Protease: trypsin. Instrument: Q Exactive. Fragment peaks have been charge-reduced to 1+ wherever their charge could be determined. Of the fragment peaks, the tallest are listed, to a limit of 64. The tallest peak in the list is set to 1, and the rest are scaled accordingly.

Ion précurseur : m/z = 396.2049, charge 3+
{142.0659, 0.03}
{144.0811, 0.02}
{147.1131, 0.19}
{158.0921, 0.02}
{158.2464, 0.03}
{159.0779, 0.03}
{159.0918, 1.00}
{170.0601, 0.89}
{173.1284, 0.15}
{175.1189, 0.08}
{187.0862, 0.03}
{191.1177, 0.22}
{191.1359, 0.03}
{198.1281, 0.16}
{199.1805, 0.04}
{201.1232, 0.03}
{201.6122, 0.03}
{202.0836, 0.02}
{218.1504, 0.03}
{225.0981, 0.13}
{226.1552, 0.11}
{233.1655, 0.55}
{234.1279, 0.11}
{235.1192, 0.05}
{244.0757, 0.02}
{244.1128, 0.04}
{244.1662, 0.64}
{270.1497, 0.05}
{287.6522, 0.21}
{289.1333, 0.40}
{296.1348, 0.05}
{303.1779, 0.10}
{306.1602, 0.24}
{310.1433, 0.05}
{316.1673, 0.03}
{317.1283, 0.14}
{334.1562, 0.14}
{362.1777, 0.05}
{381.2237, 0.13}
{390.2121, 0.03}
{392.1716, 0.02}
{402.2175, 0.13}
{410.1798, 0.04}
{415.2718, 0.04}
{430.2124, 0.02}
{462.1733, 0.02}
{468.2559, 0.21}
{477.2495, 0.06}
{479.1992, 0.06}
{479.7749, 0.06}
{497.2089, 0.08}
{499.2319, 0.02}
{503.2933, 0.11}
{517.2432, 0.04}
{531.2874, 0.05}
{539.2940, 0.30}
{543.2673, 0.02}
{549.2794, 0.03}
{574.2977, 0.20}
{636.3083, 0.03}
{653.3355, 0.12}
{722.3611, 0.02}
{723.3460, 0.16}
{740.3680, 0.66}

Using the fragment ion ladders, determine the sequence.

The precursor at m/z 396.2049, charge 3+, has a neutral mass of 1185.593 Da.

y series, reading in from the C-terminus, initial value water plus a proton (19.018):
y1 147.1131: +128.0953 = K
y2 244.1662: +97.0531 = P
y3 381.2237: +137.0575 = H
y4 468.2559: +87.0322 = S
y5 539.2940: +71.0381 = A
y6 653.3355: +114.0415 = N
y7 740.3680: +87.0325 = S
Going from the last y ion to the whole peptide (MH+): 446.23 = a gap of unknown composition

Partial sequence: [gap 446.23]SNASHPK.

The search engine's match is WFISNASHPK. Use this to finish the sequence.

WFI weighs 446.232, for the gap of 446.23.
The whole peptide comes to 1185.593 Da, against 1185.593 measured.

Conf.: very high, 99%
Annotation: 159.0918 = immonium W, 740.3680 = y7, 244.1662 = y2, 539.2940 = y5, 306.1602 = a2, 191.1177 = y3++, 468.2559 = y4, 147.1131 = y1, 723.3460 = y7-NH3, 173.1284 = internal-IS-CO, 334.1562 = b2, 225.0981 = internal-SH, 381.2237 = y3, 653.3355 = y6, 226.1552 = y2-H2O, 270.1497 = y5++, 235.1192 = internal-HP, 296.1348 = internal-ASH, 362.1777 = y7-NH3++, 410.1798 = internal-NASH, 159.0779 = internal-AS, 201.1232 = internal-IS, 636.3083 = y6-NH3, 722.3611 = y7-H2O, 202.0836 = internal-SN